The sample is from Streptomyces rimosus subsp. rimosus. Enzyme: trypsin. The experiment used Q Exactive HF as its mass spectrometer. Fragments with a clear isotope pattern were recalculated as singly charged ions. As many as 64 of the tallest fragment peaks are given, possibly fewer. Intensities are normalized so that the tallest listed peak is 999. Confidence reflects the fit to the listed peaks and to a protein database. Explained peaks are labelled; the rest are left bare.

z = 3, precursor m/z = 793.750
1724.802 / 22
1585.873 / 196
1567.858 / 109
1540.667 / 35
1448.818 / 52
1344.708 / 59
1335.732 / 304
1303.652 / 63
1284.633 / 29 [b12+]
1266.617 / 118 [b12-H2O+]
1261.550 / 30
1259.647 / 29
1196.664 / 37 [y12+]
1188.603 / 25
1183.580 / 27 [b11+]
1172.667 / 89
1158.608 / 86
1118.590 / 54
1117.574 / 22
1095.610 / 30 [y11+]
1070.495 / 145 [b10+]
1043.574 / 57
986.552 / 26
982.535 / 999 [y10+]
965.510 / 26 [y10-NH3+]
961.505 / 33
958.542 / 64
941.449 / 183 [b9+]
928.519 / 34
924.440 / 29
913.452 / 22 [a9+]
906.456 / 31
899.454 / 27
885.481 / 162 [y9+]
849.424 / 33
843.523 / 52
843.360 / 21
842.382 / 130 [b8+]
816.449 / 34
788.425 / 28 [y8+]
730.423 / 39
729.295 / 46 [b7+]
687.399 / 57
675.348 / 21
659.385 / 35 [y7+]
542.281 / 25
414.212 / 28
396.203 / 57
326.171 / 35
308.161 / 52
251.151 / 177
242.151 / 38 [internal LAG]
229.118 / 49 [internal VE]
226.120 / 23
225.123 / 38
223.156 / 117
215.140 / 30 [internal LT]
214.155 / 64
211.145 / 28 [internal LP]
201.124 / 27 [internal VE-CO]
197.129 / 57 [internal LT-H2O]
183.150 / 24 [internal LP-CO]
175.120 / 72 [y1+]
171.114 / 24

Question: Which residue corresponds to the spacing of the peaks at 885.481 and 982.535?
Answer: With a residue mass of 97.053, proline (P) matches the gap of 97.054.

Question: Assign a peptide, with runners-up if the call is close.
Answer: FSHGDANLVELTLPPEAALAGTR
Assignment confidence: confident, 99%

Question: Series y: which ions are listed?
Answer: y1, y7, y8, y9, y10, y11 and y12.

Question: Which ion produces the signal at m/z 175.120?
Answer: The ion at m/z 175.120 is y1+, corresponding to the last residue (R), charge 1+.

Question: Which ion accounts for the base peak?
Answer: The peak at m/z 982.535 comes from y10+, that is, the last 10 residues (PPEAALAGTR), charge 1+.

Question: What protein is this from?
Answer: Trk system potassium uptake protein TrkA (trkA2, A0ABY3YX88), residues 142 to 164.